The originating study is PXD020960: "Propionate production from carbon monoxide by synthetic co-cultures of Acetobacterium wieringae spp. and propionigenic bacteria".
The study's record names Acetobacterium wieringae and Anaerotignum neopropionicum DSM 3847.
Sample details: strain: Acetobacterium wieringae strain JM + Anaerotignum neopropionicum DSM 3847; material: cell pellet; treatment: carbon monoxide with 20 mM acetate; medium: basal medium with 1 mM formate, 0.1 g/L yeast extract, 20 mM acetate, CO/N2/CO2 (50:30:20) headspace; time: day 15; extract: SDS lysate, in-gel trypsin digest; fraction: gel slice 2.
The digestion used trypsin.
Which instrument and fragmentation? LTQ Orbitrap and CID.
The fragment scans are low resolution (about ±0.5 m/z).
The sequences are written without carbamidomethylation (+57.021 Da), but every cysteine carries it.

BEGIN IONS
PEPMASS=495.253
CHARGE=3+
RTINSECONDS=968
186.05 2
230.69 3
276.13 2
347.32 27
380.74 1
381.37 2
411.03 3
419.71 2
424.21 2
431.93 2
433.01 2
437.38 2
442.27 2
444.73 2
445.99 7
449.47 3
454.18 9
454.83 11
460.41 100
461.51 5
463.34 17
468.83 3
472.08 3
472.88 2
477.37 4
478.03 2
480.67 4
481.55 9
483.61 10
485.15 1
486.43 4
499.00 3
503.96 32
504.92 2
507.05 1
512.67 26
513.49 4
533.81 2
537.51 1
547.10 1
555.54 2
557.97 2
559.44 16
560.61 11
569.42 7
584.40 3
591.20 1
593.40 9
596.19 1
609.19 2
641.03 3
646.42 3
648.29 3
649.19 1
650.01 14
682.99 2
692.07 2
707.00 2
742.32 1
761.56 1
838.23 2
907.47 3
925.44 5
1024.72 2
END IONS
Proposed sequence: ANIAHGCNSVIATR
Certainty: 0.70
Other possibilities: ANIAHGCNSVLATR 0.25
Assigned peaks for the leading candidate:
  460.41 y4
  503.96 b10-H2O 2+
  347.32 y3
  512.67 b10 2+
  463.34 b9 2+
  559.44 y5
  650.01 y12 2+
  454.18 b9-H2O 2+
  593.40 y11 2+
  569.42 b11 2+
  925.44 b9
  461.51 y4 iso1
  646.42 y6
  584.40 y11-H2O 2+
  230.69 y4 2+
  641.03 y12-H2O 2+
  907.47 b9-H2O
  419.71 b8 2+
  442.27 y4-H2O